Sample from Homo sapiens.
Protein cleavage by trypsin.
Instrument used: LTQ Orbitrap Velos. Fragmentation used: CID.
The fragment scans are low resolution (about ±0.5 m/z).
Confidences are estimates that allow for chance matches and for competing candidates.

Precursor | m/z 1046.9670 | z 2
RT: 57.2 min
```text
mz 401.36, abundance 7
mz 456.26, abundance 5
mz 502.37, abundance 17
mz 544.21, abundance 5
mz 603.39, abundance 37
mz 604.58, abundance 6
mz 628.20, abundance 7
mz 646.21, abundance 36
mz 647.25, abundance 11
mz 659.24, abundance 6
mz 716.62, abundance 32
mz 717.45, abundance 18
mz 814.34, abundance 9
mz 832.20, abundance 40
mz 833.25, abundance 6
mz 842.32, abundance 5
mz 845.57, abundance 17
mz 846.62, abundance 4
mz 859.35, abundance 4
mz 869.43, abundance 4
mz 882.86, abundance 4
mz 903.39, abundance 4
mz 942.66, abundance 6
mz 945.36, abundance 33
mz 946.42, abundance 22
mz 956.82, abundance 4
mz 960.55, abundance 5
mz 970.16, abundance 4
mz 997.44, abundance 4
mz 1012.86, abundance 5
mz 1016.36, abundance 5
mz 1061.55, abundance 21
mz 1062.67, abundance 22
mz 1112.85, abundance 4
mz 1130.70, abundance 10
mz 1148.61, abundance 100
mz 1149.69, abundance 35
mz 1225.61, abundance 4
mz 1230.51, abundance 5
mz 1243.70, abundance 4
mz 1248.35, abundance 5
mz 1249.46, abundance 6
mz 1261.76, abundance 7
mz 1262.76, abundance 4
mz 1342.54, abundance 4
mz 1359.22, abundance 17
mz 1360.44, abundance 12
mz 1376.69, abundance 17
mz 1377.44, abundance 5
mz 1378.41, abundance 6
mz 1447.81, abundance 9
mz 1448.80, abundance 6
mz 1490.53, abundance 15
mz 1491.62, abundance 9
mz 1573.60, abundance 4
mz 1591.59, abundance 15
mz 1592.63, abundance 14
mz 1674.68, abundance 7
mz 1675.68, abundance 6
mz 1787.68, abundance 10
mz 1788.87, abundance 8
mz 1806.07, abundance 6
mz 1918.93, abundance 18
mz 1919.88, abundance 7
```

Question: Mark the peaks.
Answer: y3 (401.36); y4 (502.37); y5 (603.39); y5 M+1 (604.58); b4-H2O (628.20); b4 (646.21); b4 M+1 (647.25); y6 (716.62); y6 M+1 (717.45); b6-H2O (814.34); b6 (832.20); b6 M+1 (833.25); y7 (845.57); y7 M+1 (846.62); b7 (945.36); b7 M+1 (946.42); y16 2+ (960.55); y9 (1061.55); y10-H2O (1130.70); y10 (1148.61); y10 M+1 (1149.69); b10-H2O (1230.51); y11-H2O (1243.70); b10 (1248.35); y11 (1261.76); y11 M+1 (1262.76); y12 (1376.69); b11 (1377.44); y13 (1447.81); y13 M+1 (1448.80); b12 (1490.53); b12 M+1 (1491.62); b13-H2O (1573.60); b13 (1591.59); b13 M+1 (1592.63); b14-H2O (1674.68); b15-H2O (1787.68); b15-H2O M+1 (1788.87); b16 (1918.93)

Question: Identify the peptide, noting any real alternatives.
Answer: (+42.01)-MDNY(+79.97)ADLSDTELTTLLR (confidence 99%)

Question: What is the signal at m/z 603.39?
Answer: Peak m/z 603.39 -> y5: the last 5 residues (TTLLR), charge 1+.

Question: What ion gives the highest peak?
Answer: That peak, m/z 1148.61, is y10: the last 10 residues (SDTELTTLLR), charge 1+.

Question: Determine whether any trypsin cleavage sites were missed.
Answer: Count: 0.

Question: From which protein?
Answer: Emerin (EMD, P50402), residues 1 to 17.